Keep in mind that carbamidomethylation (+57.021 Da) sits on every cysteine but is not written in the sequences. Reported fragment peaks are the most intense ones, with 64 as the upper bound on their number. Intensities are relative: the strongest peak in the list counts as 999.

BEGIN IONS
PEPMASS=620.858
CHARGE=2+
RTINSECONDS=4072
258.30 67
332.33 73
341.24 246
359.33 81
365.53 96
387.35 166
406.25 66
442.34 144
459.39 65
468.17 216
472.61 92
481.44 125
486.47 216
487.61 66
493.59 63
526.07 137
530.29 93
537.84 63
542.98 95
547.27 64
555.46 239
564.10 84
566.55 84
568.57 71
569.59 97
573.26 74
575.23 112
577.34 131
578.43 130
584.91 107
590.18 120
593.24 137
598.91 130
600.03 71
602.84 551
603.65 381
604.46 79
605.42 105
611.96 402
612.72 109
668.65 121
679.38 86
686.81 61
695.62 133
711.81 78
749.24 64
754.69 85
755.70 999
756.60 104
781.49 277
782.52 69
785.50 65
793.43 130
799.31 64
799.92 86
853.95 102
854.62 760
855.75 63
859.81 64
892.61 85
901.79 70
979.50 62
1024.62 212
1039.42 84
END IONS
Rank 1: TDGLVSLLTTSK(+6) [0.99]
Mods: a heavy SILAC label on K12
Chemical formula: C47[13C]6H95N13O20
Intensity explained: 45%
Organism: Mus musculus
Observed mass: 1239.701 Da
Order taken from the database: T1-D2, G3-L4, T10-K12
Assignments: y3 341.24, y4 442.34, y5 555.46, y6 668.65, y7 755.70, y8 854.62, y10 1024.62, b4 387.35, b5 486.47, b6 573.26, b8-H2O 781.49, a4 359.33, precursor-H2O(2+) 611.96, b5+i 487.61, y7+i 756.60, b8-H2O+i 782.52, y8+i 855.75

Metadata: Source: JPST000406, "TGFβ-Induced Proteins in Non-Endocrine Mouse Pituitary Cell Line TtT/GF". The sample was taken from Mus musculus. The sample: strain: TtT/GF; material: cultured cells; silac mix: vehicle (light) and SB431542 TGFβ receptor I inhibitor (heavy); fraction: fraction 7. Protease used: trypsin. Data were collected on LTQ Orbitrap. The fragment scans are low resolution (about ±0.5 m/z).